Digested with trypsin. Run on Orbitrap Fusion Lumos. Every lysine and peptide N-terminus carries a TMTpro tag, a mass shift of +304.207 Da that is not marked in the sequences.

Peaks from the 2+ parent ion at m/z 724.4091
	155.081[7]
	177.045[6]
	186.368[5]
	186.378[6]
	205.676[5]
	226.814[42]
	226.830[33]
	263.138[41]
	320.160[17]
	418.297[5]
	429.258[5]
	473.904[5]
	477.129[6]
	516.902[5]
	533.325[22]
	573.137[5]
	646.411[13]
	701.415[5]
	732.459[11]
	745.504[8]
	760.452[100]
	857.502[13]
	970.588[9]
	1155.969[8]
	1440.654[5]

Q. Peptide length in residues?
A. 11 residues.

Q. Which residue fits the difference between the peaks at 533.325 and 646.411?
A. Here the gap is 113.086, a match for leucine or isoleucine (L/I) with its residue mass of 113.084.

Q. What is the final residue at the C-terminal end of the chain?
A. That is phenylalanine (F).

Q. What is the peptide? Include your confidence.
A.
* LDLNPIGTGPF, 99%

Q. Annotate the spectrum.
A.
mz,ion
760.452,b4
263.138,y2
533.325,b2
320.160,y3
857.502,b5
646.411,b3
732.459,a4
970.588,b6
155.081,int. GP
418.297,b1

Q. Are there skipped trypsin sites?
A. Zero.

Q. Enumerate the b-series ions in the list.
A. b1, b2, b3, b4, b5 and b6.

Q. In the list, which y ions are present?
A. y2 and y3.

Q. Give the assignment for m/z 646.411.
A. The peak at m/z 646.411 belongs to b3, i.e. the first 3 residues (LDL), charge 1+.